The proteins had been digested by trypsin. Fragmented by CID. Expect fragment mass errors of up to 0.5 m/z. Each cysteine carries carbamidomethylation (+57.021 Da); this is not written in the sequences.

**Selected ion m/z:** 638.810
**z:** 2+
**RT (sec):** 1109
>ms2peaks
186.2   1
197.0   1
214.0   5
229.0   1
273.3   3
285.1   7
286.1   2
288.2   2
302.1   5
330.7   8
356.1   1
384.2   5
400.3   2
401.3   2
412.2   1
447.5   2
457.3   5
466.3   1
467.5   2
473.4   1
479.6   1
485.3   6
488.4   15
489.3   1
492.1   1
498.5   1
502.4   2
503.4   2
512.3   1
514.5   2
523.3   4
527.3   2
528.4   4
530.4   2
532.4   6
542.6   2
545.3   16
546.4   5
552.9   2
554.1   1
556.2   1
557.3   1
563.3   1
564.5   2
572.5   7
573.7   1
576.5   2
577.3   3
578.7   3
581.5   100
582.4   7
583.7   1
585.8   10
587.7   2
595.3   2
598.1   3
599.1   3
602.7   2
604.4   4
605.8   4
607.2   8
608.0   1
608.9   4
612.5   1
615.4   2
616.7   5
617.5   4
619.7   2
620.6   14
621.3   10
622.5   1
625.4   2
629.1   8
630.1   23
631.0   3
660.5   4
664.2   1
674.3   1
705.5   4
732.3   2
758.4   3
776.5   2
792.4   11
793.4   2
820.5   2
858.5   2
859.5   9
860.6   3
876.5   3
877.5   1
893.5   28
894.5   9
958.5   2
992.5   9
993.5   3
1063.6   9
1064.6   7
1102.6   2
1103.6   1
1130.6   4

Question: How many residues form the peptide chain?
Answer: Length: 11 residues.

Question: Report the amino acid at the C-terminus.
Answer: The residue is arginine (R).

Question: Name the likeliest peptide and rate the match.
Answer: DGEVTDDTRIR [99%]

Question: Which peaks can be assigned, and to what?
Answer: b3 302.1, y5(2+) 330.7, y8(2+) 488.4, y4-NH3 528.4, y4 545.3, y4 iso1 546.4, y9(2+) 552.9, y10(2+) 581.5, b6-H2O 599.1, prec-H2O(2+) 630.1, y5 660.5, y6-NH3 758.4, y7-NH3 859.5, y7-NH3 iso1 860.6, y7 876.5, y7 iso1 877.5, y8-NH3 958.5

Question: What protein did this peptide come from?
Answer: Phosphoglycerate kinase (pgk, P40924), residues 28 to 38.

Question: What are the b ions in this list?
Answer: b3.